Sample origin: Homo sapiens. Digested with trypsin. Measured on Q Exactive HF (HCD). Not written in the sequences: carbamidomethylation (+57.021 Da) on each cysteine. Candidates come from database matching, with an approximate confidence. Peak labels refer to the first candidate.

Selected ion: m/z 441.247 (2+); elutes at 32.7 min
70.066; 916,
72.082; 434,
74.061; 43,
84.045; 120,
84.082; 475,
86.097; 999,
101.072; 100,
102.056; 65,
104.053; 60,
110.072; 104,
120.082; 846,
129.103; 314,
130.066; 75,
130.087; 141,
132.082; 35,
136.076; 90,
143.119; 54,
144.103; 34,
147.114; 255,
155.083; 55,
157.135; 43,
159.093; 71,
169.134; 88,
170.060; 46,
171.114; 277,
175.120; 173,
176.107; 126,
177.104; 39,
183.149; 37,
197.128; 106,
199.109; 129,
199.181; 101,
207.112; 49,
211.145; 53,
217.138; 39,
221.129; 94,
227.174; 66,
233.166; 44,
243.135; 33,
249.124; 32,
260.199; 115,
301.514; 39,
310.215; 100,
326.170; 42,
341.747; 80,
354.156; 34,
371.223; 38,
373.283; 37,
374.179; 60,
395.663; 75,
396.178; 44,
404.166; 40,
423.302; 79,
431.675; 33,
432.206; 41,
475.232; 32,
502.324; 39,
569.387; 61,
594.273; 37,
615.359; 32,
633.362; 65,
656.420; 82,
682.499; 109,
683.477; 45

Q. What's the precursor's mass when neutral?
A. 880.479 Da, where the mass equals 2 times (m/z − 1.00728).

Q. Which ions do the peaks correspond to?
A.
86.097  imm(L/I)
120.082  imm(F)
84.082  imm(K-NH3)
129.103  y1-H2O
147.114  y1
130.087  y1-NH3
84.045  imm(E-H2O)
260.199  y2
221.129  a2
633.362  y5
102.056  imm(E)
104.053  imm(M)
74.061  imm(T)
502.324  y4
371.223  y3-H2O
249.124  b2
475.232  b4-H2O
615.359  y5-H2O

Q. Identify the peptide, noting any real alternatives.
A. FTMIEIK
Confidence in the match: high, 95%
Could also be: none close

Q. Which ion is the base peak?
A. Peak m/z 86.097 -> imm(L/I): the immonium ion of leucine or isoleucine.